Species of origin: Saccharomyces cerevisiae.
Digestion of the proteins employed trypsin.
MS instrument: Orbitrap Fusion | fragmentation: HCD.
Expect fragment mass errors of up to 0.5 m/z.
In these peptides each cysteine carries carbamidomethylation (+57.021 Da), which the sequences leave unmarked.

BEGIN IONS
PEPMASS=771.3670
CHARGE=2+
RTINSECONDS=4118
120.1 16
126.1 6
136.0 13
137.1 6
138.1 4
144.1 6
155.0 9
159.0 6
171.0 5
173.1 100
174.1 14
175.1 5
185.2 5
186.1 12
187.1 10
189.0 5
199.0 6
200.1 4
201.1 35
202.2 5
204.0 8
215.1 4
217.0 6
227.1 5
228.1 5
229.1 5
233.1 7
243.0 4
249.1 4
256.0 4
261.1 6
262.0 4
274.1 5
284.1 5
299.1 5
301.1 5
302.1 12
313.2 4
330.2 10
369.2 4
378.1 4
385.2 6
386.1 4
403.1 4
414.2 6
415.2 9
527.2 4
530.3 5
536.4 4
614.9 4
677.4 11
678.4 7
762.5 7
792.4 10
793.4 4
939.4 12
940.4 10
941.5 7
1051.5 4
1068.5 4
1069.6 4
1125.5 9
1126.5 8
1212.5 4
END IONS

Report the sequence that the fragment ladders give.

Neutral mass 1540.719 Da (precursor m/z 771.3670, 2+).

y ladder, starting at 19.018 for water plus a proton, read from the C-terminus:
y ion 155.0: +136.0 = a gap (residues unknown)
y ion 415.2: +260.2 = a gap that may be E + M, or F + L/I, or L/I + M(+15.99), or P + Y (this step gives no order)
y ion 530.3: +115.1 = D
y ion 677.4: +147.1 = F
y ion 792.4: +115.0 = D
y ion 939.4: +147.0 = F
y ion 1068.5: +129.1 = E
y ion 1125.5: +57.0 = G
Subtracting the last y ion from MH+: 416.2 = a gap (residues unknown)

With a proton (1.007) as the starting point, the b ladder from the N-terminus reads:
b2 201.1: +200.1 = a gap that may be A + E, or L/I + S, or T + V (this step gives no order)
b3 330.2: +129.1 = E

b 330.2 plus y 1125.5 differs from the neutral mass plus two protons by 87.0 = S

Result: <gap 200.1>ESGEFDFD<gap 260.2><gap 136.0>, incomplete where a mass is shown.

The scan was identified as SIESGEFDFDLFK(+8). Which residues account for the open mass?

SI accounts for the 200.1 gap (calc. 200.116).
LF accounts for the 260.2 gap (calc. 260.152).
K(+8) accounts for the 136.0 gap (calc. 136.109).
Total: 1540.718 Da calculated, 1540.719 Da from the precursor.

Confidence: very strong
Explained peaks:
* 155.0 = y1
* 415.2 = y3
* 530.3 = y4
* 677.4 = y5
* 792.4 = y6
* 939.4 = y7
* 1068.5 = y8
* 1125.5 = y9
* 201.1 = b2
* 330.2 = b3
* 284.1 = y2-H2O
* 1051.5 = y8-NH3
* 173.1 = a2
* 302.1 = y2 or a3
* 120.1 = imm. F
* 793.4 = y6 13C